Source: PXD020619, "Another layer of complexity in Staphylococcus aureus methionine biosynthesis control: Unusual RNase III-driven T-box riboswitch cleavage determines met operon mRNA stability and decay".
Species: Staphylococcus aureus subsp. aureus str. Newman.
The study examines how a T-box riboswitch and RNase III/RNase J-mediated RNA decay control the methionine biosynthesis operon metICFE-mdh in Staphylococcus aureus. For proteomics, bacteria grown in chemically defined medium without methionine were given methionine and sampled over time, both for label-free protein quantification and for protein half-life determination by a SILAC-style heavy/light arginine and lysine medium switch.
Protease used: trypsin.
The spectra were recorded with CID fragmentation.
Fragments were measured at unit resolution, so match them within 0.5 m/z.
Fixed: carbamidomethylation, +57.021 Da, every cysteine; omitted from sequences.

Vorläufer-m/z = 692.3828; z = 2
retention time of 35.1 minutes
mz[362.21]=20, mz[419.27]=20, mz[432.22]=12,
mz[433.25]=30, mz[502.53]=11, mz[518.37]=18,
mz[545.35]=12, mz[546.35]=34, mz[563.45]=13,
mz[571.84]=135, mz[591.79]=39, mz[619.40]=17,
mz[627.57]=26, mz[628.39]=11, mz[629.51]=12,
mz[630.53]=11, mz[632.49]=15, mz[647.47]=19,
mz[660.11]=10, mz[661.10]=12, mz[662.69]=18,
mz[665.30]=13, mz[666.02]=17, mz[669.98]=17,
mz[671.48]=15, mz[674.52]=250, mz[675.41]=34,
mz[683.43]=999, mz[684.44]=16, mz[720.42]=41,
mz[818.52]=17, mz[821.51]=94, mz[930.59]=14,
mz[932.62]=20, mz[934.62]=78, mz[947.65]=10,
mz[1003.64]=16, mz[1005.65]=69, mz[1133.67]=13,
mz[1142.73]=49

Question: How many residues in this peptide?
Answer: Peptide length = 13 residues.

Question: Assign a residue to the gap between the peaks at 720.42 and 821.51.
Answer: A difference of 101.09 is observed; it matches threonine (T), residue mass 101.05.

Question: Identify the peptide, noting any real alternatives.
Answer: QLHALTTTVGQSK (99%)

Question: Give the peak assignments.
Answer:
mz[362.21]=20 [unassigned], mz[419.27]=20 [y4], mz[432.22]=12 [unassigned],
mz[433.25]=30 [b4-17], mz[502.53]=11 [unassigned], mz[518.37]=18 [y5],
mz[545.35]=12 [unassigned], mz[546.35]=34 [b5-17], mz[563.45]=13 [unassigned],
mz[571.84]=135 [y11^2], mz[591.79]=39 [unassigned], mz[619.40]=17 [unassigned],
mz[627.57]=26 [unassigned], mz[628.39]=11 [unassigned], mz[629.51]=12 [unassigned],
mz[630.53]=11 [unassigned], mz[632.49]=15 [unassigned], mz[647.47]=19 [unassigned],
mz[660.11]=10 [unassigned], mz[661.10]=12 [unassigned], mz[662.69]=18 [unassigned],
mz[665.30]=13 [unassigned], mz[666.02]=17 [unassigned], mz[669.98]=17 [unassigned],
mz[671.48]=15 [unassigned], mz[674.52]=250 [unassigned], mz[675.41]=34 [unassigned],
mz[683.43]=999 [precursor-18^2], mz[684.44]=16 [unassigned], mz[720.42]=41 [y7],
mz[818.52]=17 [unassigned], mz[821.51]=94 [y8], mz[930.59]=14 [unassigned],
mz[932.62]=20 [unassigned], mz[934.62]=78 [y9], mz[947.65]=10 [unassigned],
mz[1003.64]=16 [unassigned], mz[1005.65]=69 [unassigned], mz[1133.67]=13 [unassigned],
mz[1142.73]=49 [y11]

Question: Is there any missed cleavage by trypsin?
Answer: Missed cleavages: none.

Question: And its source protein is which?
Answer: HesA/MoeB(Molybdopterin biosynthesis)/ThiF family protein (NWMN_1530, A0A0H3K8V9), residues 65 to 77.